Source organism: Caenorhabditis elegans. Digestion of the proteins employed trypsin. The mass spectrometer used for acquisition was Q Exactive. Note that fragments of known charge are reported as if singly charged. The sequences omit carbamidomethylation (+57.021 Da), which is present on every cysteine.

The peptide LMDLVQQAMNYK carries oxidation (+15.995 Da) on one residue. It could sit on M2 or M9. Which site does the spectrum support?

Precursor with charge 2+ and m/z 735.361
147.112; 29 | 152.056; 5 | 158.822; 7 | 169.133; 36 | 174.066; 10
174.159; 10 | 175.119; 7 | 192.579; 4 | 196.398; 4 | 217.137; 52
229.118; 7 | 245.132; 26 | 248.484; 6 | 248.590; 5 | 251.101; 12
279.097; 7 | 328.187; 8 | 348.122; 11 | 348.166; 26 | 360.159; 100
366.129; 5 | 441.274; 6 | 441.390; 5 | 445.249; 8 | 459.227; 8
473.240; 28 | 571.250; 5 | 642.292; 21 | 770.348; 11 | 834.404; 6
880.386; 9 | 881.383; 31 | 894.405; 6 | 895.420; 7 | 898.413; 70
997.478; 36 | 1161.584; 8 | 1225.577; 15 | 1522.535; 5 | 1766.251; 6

Localization to M9 is in line with b3 at 360.159, y7 at 898.413 and y8 at 997.478; localization to M2 is not. The site is M9, and the peptide is written LMDLVQQAM(ox)NYK.

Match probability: 0.99
Interpreted peaks:
147.112: y1
217.137: a2
229.118: internal DL
245.132: b2
328.187: internal DLV
360.159: b3
445.249: a4
459.227: internal MDLV
473.240: b4
571.250: y4
642.292: y5
770.348: y6
834.404: y7-CH4SO
881.383: y7-NH3
898.413: y7
997.478: y8
1161.584: y10-CH4SO
1225.577: y10